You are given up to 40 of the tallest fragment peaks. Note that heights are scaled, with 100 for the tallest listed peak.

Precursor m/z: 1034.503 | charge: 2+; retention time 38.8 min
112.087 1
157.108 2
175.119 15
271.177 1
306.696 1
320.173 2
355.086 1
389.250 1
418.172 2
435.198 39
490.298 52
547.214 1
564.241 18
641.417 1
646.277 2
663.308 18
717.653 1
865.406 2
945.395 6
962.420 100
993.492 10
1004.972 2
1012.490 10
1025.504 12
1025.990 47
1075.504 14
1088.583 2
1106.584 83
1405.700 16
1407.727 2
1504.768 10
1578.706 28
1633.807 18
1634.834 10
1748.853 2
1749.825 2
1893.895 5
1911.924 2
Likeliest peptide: RYDEVPSDLPYQDTTIR (99%)
Monoisotopic mass: 2066.9909 Da; Order taken from the database: R1-Y2, P6-D8, P10-D13, T15-I16
Fragment assignments:
- imm R-17, 112.09
- y1-18, 157.11
- y1, 175.12
- y2-17, 271.18
- b2, 320.17
- y3, 389.25
- b3-17, 418.17
- b3, 435.20
- y4, 490.30
- b4-17, 547.21
- b4, 564.24
- b5-17, 646.28
- b5, 663.31
- b8-17, 945.40
- b8, 962.42
- y8, 993.49
- precursor-18^2, 1025.50
- precursor-17^2, 1025.99
- b9, 1075.50
- y9-18, 1088.58
- y9, 1106.58
- y12, 1405.70
- y13, 1504.77
- b13, 1578.71
- y14, 1633.81
- y15, 1748.85
- b16, 1893.90

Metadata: Organism: Homo sapiens. Proteins were proteolysed with trypsin. The method of fragmentation was HCD.